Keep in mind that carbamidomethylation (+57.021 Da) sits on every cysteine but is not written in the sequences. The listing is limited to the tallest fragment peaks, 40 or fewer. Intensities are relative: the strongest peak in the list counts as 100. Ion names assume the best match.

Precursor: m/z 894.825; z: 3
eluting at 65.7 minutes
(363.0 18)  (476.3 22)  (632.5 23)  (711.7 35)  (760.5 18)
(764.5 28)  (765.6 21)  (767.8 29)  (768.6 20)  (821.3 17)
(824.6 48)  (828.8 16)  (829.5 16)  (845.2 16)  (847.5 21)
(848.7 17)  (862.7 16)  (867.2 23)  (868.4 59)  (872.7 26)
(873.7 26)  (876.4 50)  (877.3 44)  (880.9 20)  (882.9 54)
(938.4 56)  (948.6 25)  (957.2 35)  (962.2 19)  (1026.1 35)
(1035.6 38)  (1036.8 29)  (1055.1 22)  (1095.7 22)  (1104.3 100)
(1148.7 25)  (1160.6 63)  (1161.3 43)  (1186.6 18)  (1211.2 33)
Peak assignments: y(3) +TDK = 363.0; y(4) +L = 476.3; y(6) +GV = 632.5; y(7) +Q = 760.5; y(8) +S = 847.5; y(9) +T = 948.6; y(10) +S = 1035.6; y(11) +I = 1148.7; b(14)++ = 711.7; b(15)++ +I = 767.8; b(16)++ +I = 824.6; b(17)++ +S = 868.4; b(19)++ +TS = 962.2; b(20)++ +Q = 1026.1; b(22)++ +GV = 1104.3; b(23)++ +L = 1160.6; b(24)++ +T = 1211.2; y(8)-H2O = 829.5; b(7)-H2O = 764.5; y(10) isotope = 1036.8
Best hit: SNEVPRVLN(deam)GLGIAIISTSQGVLTDK - 60%; SN(deam)EVPRVLNGLGIAIISTSQGVLTDK - 15%
These differ only in where the modification sits.

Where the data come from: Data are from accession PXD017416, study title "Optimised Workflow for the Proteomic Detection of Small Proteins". The material is from Bacillus subtilis subsp. subtilis str. 168. Conditions of this sample: strain: 168 trp+; material: cells (intracellular proteins); extract: Lys-C digest; method: LTQ Orbitrap Elite, CID. Fragmentation = CID. Expect fragment mass errors of up to 0.5 m/z.